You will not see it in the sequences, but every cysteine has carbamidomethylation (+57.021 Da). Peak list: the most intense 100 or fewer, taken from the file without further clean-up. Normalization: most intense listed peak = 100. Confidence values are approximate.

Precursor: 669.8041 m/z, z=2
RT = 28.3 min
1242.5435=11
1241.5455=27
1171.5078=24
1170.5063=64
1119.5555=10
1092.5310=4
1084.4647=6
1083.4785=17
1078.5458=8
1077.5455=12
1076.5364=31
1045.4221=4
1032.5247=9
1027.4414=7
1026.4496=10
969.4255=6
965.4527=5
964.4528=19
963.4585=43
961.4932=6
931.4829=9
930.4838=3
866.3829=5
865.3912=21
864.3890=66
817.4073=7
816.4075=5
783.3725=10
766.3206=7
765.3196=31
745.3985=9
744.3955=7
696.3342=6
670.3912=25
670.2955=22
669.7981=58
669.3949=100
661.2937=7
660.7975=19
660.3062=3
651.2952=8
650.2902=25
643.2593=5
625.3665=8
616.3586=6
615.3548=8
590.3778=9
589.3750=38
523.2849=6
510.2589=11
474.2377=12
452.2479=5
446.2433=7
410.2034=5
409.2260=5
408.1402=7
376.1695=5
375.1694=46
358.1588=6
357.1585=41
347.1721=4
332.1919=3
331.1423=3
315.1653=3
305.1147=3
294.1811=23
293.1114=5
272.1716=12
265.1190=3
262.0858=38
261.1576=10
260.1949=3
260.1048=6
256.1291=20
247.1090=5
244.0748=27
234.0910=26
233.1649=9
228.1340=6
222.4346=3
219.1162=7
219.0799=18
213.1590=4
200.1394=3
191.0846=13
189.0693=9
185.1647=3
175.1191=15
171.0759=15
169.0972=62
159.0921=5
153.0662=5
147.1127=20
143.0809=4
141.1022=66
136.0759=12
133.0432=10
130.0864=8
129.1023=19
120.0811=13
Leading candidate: PASGGGESWSEFK
Estimated probability: 99%
Monoisotopic mass: 1337.5888 Da
Bonds covered: 10 of 12
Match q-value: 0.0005
Protein: NECAP PHear domain-containing protein (PSYICH_LOCUS1489, A0A9P0CIY7)
Location: 210-222
Measured neutral mass: 1337.594 Da
Order not shown by the fragments: G6-E7, S10-E11
Peak annotations: y1 147.1127, y2 294.1811, y4 510.2589, y5 696.3342, y6 783.3725, y8 969.4255, y9 1026.4496, y10 1083.4785, y11 1170.5063, y12 1241.5455, b2 169.0972, b3 256.1291, b8 643.2593, b11 1045.4221, y1-H2O 129.1023, y1-NH3 130.0864, a2 141.1022, a3 228.1340, p-H2O(2+) 660.7975, p(2+) 669.7981, immonium F 120.0811, immonium W 159.0921, p-H2O(2+) isotope 661.2937, p(2+) isotope 670.2955, y11 isotope 1171.5078, y12 isotope 1242.5435

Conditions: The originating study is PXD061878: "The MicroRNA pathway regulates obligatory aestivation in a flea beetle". The sample derives from Psylliodes chrysocephalus. Experimental condition: material: whole body, adult females (pool of 4). The proteins underwent trypsin digestion. MS/MS on Q Exactive, fragmentation by HCD.